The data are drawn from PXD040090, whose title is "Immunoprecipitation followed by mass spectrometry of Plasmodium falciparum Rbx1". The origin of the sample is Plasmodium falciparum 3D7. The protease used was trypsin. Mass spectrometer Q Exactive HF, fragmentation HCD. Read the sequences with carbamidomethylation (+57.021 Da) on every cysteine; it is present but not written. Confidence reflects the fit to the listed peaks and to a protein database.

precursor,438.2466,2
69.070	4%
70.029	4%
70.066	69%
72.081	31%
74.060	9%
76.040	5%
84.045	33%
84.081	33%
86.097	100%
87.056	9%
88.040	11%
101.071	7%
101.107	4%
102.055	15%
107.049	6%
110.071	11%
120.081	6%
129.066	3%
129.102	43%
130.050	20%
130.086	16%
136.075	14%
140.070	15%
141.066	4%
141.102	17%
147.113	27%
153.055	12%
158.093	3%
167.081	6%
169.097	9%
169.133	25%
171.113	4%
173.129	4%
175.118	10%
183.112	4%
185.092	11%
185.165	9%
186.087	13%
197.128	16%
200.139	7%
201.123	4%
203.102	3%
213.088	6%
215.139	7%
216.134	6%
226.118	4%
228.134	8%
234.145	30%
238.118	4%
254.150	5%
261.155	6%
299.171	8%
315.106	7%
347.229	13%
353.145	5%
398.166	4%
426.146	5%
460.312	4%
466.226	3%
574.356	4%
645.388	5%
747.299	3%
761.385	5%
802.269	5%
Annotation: immonium T 74.060, immonium E-H2O 84.045, immonium K-NH3 84.081, immonium L/I 86.097, immonium N 87.056, immonium K 101.107, a1 102.055, y1-H2O 129.102, y1-NH3 130.086, y1 147.113, a2 203.102, b2-H2O 213.088, y2-H2O 216.134, y2 234.145, int ANI 299.171, y3 347.229, b4-H2O 398.166, y4 460.312, y5 574.356, y6 645.388
Call: ETANIISK
ID confidence: near certain
Close rivals: n/a
Modifications: none
Molecular formula: C37H66N10O14
Matched intensity: 46%
Bonds covered: 6 of 7
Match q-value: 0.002
Protein's organism: Plasmodium falciparum
Neutral mass: 874.479 Da